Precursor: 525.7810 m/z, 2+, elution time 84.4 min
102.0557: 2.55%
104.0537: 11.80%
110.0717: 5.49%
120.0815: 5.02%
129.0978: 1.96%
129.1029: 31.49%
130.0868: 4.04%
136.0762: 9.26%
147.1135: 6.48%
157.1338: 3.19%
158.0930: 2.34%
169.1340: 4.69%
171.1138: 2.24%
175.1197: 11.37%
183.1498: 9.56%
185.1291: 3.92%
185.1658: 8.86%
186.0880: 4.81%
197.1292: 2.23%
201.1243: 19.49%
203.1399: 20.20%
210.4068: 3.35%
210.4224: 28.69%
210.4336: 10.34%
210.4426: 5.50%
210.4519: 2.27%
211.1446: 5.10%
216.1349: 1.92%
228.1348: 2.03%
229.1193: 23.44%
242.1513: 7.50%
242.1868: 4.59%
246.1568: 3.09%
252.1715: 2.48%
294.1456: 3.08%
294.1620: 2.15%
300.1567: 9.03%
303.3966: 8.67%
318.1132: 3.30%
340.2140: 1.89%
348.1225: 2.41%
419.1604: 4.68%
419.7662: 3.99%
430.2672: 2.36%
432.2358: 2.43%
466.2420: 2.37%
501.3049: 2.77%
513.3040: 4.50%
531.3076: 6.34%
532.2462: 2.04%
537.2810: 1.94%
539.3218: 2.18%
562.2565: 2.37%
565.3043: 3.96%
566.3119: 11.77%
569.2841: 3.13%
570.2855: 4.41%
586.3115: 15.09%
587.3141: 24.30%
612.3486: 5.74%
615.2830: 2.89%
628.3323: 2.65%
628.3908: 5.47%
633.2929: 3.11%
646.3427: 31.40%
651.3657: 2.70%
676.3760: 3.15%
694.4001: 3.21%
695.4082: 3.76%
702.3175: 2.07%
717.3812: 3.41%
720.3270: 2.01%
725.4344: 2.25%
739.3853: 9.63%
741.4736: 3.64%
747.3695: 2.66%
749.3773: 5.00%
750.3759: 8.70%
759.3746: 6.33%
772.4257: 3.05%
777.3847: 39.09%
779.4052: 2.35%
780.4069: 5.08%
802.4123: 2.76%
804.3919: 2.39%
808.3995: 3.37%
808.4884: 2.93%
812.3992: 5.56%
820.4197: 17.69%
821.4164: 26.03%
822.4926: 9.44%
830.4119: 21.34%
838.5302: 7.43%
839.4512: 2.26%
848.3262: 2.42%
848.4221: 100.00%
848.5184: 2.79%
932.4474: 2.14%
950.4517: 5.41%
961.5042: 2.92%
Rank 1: KSTLTDMAIA - secure
PTMs: none
Chemical formula: C44H79N11O16S
Cleavages seen: 6 of 9
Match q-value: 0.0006
Organism: Drosophila melanogaster
Precursor neutral mass: 1049.547 Da
Specificity: one end was not made by the enzyme
Matched peaks: imm M 104.0537, y2-H2O+ 185.1291, y2+ 203.1399, b2+ 216.1349, b3-NH3+ 300.1567, int DMA 318.1132, int TDM 348.1225, int TDMA 419.1604, b4+ 430.2672, b5-H2O+ 513.3040, b6-H2O+ 628.3323, b6+ 646.3427, b7-H2O+ 759.3746, b7+ 777.3847, b8-H2O+ 830.4119, b8+ 848.4221, b9+ 961.5042

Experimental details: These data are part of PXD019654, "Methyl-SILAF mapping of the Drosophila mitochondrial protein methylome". Sample origin: Drosophila melanogaster. Digest: trypsin. Ions fragmented via HCD.